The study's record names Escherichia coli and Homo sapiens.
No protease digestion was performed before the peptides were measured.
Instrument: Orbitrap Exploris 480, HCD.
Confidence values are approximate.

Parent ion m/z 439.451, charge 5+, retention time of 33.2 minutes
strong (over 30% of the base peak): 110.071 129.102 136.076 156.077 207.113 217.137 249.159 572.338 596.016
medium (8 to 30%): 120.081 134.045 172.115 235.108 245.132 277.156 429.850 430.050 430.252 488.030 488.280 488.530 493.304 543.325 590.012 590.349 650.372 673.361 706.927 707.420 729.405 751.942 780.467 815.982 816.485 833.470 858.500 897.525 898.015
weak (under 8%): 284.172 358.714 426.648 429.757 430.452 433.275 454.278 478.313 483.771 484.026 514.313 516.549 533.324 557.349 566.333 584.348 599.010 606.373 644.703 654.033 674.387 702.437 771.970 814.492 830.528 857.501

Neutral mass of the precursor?
2192.219 Da, calculated as (m/z − 1.00728) × 5.

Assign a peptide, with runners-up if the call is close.
MIYASSKDAIKKKFQGIKH
Conf.: 99%
Not ruled out: none in contention

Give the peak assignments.
110.071  imm(H)
120.081  imm(F)
136.076  imm(Y)
156.077  y1
207.113  internal YA-CO
217.137  a2
235.108  internal YA
245.132  b2
249.159  internal IY-CO
277.156  internal IY
284.172  y2
433.275  y11+++
454.278  y4
493.304  y8++
514.313  y13+++
543.325  y14+++
557.349  y9++
572.338  y15+++
596.016  y16+++
650.372  y17+++
706.927  y12++
729.405  y6
814.492  y14++
857.501  y7

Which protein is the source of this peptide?
Destrin (DSTN, P60981, Homo sapiens), residues 115 to 133.

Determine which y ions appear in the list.
y1, y2, y4, y6, y7, y8, y9, y11, y12, y13, y14, y15, y16 and y17.